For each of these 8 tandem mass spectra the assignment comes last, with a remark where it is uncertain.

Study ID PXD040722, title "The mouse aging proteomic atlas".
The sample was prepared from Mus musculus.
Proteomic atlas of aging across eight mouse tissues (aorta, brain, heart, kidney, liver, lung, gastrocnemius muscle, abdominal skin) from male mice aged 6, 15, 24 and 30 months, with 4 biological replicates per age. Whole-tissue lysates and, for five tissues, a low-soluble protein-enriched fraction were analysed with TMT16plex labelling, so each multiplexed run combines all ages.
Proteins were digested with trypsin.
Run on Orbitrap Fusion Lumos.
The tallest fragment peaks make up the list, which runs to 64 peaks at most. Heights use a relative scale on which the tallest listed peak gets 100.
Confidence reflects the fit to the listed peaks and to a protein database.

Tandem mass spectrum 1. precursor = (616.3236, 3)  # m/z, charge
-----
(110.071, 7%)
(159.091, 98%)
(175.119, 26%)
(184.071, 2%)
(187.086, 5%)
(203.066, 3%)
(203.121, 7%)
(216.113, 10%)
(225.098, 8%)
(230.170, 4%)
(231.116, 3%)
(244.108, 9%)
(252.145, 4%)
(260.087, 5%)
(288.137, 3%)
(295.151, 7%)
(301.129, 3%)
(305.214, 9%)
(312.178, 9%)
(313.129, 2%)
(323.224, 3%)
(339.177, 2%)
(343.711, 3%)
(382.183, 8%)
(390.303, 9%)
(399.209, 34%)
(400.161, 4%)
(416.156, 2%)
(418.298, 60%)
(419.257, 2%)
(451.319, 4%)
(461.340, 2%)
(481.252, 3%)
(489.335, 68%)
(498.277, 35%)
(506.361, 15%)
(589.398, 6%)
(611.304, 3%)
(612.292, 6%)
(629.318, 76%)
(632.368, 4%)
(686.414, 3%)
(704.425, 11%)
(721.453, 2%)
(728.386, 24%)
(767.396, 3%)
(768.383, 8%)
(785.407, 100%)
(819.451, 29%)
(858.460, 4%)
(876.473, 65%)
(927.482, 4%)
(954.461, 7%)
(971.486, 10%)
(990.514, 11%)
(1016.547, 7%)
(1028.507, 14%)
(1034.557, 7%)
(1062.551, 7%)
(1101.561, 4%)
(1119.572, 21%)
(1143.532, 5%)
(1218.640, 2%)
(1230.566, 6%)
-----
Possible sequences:
1) (tmtpro)-LAQSN(deam)GWGVMVSHR | 99%
Marked peaks:
imm H	110.071
imm W	159.091
y1	175.119
internal SN(deam)	203.066
internal VM-CO	203.121
internal GW-CO	216.113
internal SH	225.098
internal VM	231.116
internal GW	244.108
internal SN(deam)G	260.087
internal GVM	288.137
y2-NH3	295.151
internal GWG	301.129
tag ion	305.214
y2	312.178
y3-NH3	382.183
a1	390.303
y3	399.209
internal N(deam)GWG	416.156
b1	418.298
a2	461.340
y4-NH3	481.252
b2	489.335
y4	498.277
a3	589.398
y5-H2O	611.304
y5-NH3	612.292
y5	629.318
b4-H2O	686.414
b4	704.425
y6	728.386
y7-H2O	767.396
y7-NH3	768.383
y7	785.407
b5	819.451
b6-H2O	858.460
b6	876.473
y8-NH3	954.461
y8	971.486
y9	1028.507
a7	1034.557
b7	1062.551
b8-H2O	1101.561
b8	1119.572
y10	1143.532
b9	1218.640
y11	1230.566

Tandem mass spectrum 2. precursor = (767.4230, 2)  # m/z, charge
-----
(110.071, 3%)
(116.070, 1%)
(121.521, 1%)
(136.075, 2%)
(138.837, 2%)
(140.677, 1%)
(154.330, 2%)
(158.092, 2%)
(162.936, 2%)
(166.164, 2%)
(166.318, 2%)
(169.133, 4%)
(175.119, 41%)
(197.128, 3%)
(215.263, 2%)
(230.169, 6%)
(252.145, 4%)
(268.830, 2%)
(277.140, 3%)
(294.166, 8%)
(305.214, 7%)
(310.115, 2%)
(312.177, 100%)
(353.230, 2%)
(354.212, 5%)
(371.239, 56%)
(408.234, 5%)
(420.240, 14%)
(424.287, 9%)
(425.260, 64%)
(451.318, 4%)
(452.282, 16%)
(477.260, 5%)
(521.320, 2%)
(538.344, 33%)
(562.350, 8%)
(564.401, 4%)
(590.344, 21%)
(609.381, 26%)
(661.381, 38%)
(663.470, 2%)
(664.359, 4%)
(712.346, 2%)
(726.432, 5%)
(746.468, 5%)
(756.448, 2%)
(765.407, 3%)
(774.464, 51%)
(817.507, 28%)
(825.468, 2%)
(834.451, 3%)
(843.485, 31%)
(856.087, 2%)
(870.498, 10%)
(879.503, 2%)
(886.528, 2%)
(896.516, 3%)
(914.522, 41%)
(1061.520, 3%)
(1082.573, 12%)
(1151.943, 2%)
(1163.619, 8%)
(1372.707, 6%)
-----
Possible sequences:
1) [+304.2071]-DGLALC[+45.9877]ALIHR as its M+2 isotope | 90%
Marked peaks:
imm H	110.071
y1-NH3	158.092
y1	175.119
y2-H2O	294.166
tag ion	305.214
y2	312.177
y3-NH3	408.234
b1	420.240
y3	425.260
b2	477.260
y4-NH3	521.320
y4	538.344
a3	562.350
b3	590.344
y5	609.381
b4	661.381
a5	746.468
b5-H2O	756.448
b5	774.464

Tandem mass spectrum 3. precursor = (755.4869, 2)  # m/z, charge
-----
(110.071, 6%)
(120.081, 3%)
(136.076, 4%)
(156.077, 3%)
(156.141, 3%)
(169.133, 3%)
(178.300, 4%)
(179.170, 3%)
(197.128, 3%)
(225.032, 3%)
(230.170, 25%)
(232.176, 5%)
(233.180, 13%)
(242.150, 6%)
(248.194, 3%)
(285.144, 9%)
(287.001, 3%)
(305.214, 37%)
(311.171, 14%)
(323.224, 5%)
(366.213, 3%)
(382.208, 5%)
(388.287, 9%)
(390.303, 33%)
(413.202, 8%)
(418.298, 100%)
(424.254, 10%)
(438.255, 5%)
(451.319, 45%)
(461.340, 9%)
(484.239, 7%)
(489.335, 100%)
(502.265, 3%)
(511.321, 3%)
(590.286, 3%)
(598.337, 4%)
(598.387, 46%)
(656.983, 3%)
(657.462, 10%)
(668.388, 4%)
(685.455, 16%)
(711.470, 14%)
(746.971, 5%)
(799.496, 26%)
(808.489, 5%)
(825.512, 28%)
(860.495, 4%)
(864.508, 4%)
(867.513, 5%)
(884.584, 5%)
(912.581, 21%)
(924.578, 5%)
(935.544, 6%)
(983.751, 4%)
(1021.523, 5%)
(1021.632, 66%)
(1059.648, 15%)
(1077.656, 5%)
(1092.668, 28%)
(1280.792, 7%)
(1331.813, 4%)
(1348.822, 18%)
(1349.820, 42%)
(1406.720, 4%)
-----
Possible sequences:
1) (tmtpro)-LAPVNIFK(tmtpro) | 99%
Marked peaks:
imm F	120.081
internal PV-CO	169.133
internal PV	197.128
tag ion	305.214
internal PVN	311.171
internal APVN	382.208
a1	390.303
b1	418.298
internal PVNI	424.254
y1	451.319
a2	461.340
b2	489.335
y6++	511.321
y2	598.387
a4	657.462
b4	685.455
y3	711.470
parent-NH3++	746.971
b5	799.496
y4-NH3	808.489
y4	825.512
a6	884.584
b6	912.581
y5	924.578
y6	1021.632
b7	1059.648
y7	1092.668

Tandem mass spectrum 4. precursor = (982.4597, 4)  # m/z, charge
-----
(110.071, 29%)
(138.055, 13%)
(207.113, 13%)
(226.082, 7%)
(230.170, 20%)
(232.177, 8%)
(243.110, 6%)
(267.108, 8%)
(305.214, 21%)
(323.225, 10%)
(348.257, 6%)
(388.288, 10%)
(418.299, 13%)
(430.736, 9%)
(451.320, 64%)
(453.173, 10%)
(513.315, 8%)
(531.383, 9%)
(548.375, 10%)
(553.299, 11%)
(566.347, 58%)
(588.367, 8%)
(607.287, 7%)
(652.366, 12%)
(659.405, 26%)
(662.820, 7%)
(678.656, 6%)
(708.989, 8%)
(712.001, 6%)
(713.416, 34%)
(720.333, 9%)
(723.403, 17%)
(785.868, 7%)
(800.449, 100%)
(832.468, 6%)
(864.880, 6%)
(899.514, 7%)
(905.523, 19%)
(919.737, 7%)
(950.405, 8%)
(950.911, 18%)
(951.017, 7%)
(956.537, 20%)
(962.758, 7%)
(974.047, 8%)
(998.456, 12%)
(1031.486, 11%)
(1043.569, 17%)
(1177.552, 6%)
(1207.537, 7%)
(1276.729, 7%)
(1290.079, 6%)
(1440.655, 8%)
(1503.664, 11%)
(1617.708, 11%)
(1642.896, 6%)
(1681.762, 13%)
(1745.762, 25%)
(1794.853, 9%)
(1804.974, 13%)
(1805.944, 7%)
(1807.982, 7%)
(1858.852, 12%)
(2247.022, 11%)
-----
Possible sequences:
1) (tmtpro)-MT(ph)VAHMWFDNQIHEADTTENQSGVSFDK(tmtpro) | 55%
Marked peaks:
imm H	110.071
internal NQ	243.110
internal HE	267.108
tag ion	305.214
y1	451.320
internal HEAD	453.173
y2	566.347
b14+++	708.989
y3	713.416
y4	800.449
b11-NH3++	864.880
y5	899.514
y6	956.537
b13++	998.456
y7	1043.569
b9	1503.664
b10	1617.708
b11	1745.762
b12	1858.852

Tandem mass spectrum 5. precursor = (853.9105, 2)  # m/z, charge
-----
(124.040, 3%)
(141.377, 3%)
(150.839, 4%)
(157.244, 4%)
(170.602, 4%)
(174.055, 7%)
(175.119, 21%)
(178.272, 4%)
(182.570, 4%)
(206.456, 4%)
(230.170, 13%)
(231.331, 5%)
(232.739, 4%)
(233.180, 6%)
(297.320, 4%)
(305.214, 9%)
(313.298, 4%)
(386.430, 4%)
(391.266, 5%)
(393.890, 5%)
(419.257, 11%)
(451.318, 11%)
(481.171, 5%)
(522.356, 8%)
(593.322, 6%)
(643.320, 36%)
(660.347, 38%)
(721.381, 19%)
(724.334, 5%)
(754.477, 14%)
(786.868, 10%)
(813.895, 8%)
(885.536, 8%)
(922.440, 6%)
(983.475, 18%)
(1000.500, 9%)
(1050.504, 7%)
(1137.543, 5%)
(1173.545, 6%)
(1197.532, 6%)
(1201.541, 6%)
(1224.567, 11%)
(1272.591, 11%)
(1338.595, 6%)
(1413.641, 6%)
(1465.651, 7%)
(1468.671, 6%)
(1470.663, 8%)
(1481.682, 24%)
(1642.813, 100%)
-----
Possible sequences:
1) (tmtpro)-NSSQFDW(diox)ALM(ox)R | 85%
Marked peaks:
y1	175.119
tag ion	305.214
a1	391.266
b1	419.257
b3	593.322
y5-CH4SO	660.347
b4	721.381
y7-CH4SO	922.440
b6	983.475
y8-CH4SO	1050.504
a7	1173.545
b7	1201.541
y10-CH4SO	1224.567
b8	1272.591

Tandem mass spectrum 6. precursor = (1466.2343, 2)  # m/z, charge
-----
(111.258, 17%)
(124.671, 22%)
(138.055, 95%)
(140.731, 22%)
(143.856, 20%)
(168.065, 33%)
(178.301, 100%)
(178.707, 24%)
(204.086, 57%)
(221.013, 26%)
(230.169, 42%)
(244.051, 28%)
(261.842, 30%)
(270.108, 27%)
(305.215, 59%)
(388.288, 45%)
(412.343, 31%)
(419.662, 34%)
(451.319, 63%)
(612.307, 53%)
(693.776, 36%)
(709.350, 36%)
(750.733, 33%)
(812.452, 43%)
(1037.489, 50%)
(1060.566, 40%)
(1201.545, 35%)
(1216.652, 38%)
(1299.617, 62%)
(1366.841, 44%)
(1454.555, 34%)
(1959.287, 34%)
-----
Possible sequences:
1) (tmtpro)-W(diox)GEAGAEYVVESTGVFTTMEK(tmtpro) | 40%
Marked peaks:
tag ion	305.215
y1	451.319
b3	709.350
y4	812.452
b7	1037.489
y6	1060.566
y8	1216.652
b9	1299.617

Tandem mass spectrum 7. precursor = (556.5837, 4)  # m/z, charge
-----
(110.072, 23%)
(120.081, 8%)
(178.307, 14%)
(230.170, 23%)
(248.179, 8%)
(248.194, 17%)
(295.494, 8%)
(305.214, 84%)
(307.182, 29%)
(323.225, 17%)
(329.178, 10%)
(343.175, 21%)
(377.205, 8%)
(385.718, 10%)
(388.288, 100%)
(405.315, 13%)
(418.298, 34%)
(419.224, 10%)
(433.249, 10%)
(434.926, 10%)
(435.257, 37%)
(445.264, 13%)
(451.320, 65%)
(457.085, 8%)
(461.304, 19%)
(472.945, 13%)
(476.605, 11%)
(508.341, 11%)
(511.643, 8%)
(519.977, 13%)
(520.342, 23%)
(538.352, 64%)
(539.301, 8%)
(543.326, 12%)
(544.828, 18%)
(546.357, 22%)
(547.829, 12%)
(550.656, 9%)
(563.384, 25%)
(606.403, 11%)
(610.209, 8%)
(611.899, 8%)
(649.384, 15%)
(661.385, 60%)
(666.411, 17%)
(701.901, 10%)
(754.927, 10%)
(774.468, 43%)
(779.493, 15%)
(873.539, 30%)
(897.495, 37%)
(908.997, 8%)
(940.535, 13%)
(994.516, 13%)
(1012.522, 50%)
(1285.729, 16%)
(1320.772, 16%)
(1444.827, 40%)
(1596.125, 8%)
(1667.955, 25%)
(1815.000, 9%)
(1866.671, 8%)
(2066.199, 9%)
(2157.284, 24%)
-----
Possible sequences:
1) (tmtpro)-LQDLVDK(tmtpro)LQSK(tmtpro), carrying an aluminium ion in place of three protons (+23.958 Da) at an undetermined site | 90%
Marked peaks:
tag ion	305.214
b1	418.298
y1	451.320
y2-H2O	520.342
y2	538.352
b2	546.357
y5++	606.403
y3-NH3	649.384
b3	661.385
y3	666.411
b4	774.468
y4	779.493
b5	873.539
b6-H2O	994.516
b6	1012.522
b7	1444.827
b9-H2O	1667.955

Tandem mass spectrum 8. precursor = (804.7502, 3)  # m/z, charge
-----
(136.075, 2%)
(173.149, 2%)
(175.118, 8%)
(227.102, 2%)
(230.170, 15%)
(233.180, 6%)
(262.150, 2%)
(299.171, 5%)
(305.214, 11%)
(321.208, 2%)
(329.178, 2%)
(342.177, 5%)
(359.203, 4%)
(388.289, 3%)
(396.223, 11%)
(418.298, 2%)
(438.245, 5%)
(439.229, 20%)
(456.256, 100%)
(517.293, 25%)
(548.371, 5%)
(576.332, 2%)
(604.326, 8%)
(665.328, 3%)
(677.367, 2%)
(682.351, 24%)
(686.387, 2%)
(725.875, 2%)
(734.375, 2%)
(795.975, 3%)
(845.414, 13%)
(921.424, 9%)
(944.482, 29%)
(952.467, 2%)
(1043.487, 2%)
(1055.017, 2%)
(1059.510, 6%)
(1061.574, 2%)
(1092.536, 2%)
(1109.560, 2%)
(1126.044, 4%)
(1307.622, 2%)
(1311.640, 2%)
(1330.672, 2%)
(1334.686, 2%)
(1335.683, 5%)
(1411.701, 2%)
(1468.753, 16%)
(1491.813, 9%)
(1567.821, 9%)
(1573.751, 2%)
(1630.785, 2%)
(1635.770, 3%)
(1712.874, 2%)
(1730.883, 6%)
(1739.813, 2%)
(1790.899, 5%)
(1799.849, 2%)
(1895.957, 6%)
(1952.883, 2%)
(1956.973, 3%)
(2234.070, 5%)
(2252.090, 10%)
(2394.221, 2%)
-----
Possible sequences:
1) (tmtpro)-PDSW(ox)DK(tmtpro)DVYPEPPSR | 75%
Marked peaks:
imm Y	136.075
y1	175.118
internal PE	227.102
y2	262.150
tag ion	305.214
y3-NH3	342.177
y3	359.203
y4-H2O	438.245
y4-NH3	439.229
y4	456.256
b2	517.293
a3	576.332
b3	604.326
y6-NH3	665.328
b6++	677.367
y6	682.351
b7-H2O++	725.875
y7	845.414
b5	921.424
y8	944.482
y9	1059.510
b7	1468.753
y10	1491.813
b8	1567.821
b9-H2O	1712.874
b9	1730.883
y12-H2O	1790.899
y13	1895.957
b11	1956.973